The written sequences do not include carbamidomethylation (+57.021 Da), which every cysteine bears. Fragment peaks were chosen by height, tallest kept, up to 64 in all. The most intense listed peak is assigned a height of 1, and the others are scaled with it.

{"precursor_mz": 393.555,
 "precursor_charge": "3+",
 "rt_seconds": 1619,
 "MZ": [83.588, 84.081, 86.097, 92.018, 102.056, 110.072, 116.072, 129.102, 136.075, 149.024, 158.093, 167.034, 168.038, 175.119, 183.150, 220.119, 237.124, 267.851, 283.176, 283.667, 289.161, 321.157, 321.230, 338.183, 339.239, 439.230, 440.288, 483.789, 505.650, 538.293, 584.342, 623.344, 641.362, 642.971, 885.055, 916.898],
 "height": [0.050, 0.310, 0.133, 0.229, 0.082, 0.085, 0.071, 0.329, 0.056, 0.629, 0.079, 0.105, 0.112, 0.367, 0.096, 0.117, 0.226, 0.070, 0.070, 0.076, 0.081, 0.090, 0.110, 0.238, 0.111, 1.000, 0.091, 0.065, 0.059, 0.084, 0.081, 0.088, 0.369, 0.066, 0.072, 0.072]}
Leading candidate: KPITSGGVTYR
Probability correct: 0.99
Mods: none; Monoisotopic mass: 1177.6455 Da; Matched intensity: 55%; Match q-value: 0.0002; Order taken from the database: K1-I3, S5-G6
Annotated peaks: 84.081 immonium K-NH3, 86.097 immonium L/I, 136.075 immonium Y, 158.093 y1-NH3+, 175.119 y1+, 220.119 y3++, 283.667 b6-H2O++, 289.161 y5-H2O++, 321.157 y2-NH3+, 321.230 b3-H2O+, 338.183 y2+, 339.239 b3+, 439.230 y3+, 440.288 b4+, 584.342 b6+, 641.362 b7+

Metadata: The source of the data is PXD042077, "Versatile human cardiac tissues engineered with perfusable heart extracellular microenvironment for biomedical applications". The sample analysed here came from Sus scrofa domesticus. Recorded for this sample: material: decellularized heart extracellular matrix hydrogel. Digest: trypsin. Mass spectrometer Q Exactive HF, fragmentation HCD.